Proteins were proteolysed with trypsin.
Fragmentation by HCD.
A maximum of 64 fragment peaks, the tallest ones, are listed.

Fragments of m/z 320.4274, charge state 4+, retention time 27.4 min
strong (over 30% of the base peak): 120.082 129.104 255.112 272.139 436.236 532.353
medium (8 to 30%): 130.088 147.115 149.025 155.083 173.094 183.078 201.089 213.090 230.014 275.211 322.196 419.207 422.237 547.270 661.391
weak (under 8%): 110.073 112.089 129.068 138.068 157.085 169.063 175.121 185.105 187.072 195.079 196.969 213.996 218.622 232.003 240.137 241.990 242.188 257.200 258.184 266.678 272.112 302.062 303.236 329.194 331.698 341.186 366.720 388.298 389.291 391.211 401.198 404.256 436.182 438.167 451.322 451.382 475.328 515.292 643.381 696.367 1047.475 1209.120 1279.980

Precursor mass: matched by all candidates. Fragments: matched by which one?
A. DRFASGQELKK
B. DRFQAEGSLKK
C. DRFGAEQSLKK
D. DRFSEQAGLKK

B fits best. The counts of b and y ions that match are 5 for A, 11 for B, 8 for C and 5 for D.

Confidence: 99%
Peak labels: y1 147.115; y2 275.211; y3 388.298; y4 475.328; y5 532.353; y5^2 266.678; y6 661.391; y7^2 366.720; b2 272.139; b3 419.207; b4 547.270; y1-18 129.104; y1-17 130.088; y2-18 257.200; y2-17 258.184; y6-18 643.381; y6-18^2 322.196; y8-17^2 422.237; b2-17 255.112; b3-18 401.198; a3 391.211; int. EG-18 169.063; int. AE-28 173.094; int. AE-18 183.078; int. EG 187.072; int. AE 201.089; int. LK 242.188; R-17 immonium 112.089; F immonium 120.082